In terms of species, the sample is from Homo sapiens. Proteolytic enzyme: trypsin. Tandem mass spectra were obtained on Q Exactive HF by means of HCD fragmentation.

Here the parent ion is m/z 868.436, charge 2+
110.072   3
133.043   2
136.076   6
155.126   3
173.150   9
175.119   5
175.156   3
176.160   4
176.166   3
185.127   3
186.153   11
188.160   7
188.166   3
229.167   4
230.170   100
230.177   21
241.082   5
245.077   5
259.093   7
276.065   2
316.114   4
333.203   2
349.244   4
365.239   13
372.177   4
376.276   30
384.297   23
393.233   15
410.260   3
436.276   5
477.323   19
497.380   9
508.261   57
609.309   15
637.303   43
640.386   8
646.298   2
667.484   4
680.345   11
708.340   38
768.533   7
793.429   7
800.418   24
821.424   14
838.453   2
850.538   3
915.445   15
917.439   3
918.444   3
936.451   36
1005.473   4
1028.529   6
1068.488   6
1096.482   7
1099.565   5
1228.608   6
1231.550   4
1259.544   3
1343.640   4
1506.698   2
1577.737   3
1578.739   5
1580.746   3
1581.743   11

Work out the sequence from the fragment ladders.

Precursor at m/z 868.436 and 2+, hence neutral mass 1734.857 Da.

y ladder, starting at 19.018 for water plus a proton, read from the C-terminus:
y1 376.276: +357.258 = K(+229.16)
y2 477.323: +101.047 = T
y3 640.386: +163.063 = Y
y4 800.418: +160.032 = C(+57.02)
y5 915.445: +115.027 = D
y6 1028.529: +113.084 = L/I
y7 1099.565: +71.036 = A
y8 1228.608: +129.043 = E
y9 1343.640: +115.032 = D
The gap from the last y ion to the whole peptide (MH+) is 392.22, which corresponds to Y with the terminal +229.16

Take a proton (1.007) as the start and read the b series from the N-terminus:
b1 393.233: +392.226 = Y with the terminal +229.16
b2 508.261: +115.028 = D
b3 637.303: +129.042 = E
b4 708.340: +71.037 = A
b5 821.424: +113.084 = L/I
b6 936.451: +115.027 = D
b7 1096.482: +160.031 = C(+57.02)
b8 1259.544: +163.062 = Y
The whole peptide (MH+ - H2O) lies 458.31 above the last b ion, matching a gap that fits K(+229.16) + T (order open)

Answer: the peptide is (+229.16)-YDEAIDC(+57.02)YTK(+229.16), with calculated mass 1734.854 Da. The masses do not tell L from I, so that choice is not read from the ladders.

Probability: 99%
Peak annotations: cleaved tag 230.17, b2 508.26, b3 637.30, b4 708.34, b6 936.45, y1 376.28, y4 800.42, y2 477.32, y5 915.45, a3 609.31, b1 393.23, b5 821.42, a1 365.24, a4 680.35, y3 640.39, b7 1096.48, a5 793.43, y8 1228.61, Y immonium 136.08, y6 1028.53, a7 1068.49, internal DE 245.08, y7 1099.57, internal DEA 316.11, a8 1231.55, y9 1343.64, b8 1259.54, internal AI 185.13, b6-H2O 918.44, internal DC(+57.02) 276.07, C(cam) immonium 133.04